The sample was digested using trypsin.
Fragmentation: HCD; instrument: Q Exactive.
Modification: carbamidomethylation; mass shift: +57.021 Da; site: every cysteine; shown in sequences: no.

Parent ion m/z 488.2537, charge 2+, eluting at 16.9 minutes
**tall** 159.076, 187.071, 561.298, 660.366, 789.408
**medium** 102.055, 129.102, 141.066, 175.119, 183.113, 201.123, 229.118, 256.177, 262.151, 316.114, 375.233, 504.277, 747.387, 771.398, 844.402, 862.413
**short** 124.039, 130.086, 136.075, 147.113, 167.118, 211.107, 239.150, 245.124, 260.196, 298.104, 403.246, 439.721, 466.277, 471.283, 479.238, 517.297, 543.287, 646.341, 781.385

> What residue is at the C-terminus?
K, that is, lysine.

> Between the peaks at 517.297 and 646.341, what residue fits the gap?
The gap comes to 129.044. The residue that fits is glutamate (E), residue mass 129.043.

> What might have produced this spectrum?
LDTEEQLK
Posterior probability: 99%

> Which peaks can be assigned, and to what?
immonium E at 102.055; y1-H2O+ at 129.102; y1-NH3+ at 130.086; y1+ at 147.113; a2+ at 201.123; b2-H2O+ at 211.107; b2+ at 229.118; y2+ at 260.196; y4+ at 517.297; y5+ at 646.341; y6+ at 747.387; y7-H2O+ at 844.402; y7+ at 862.413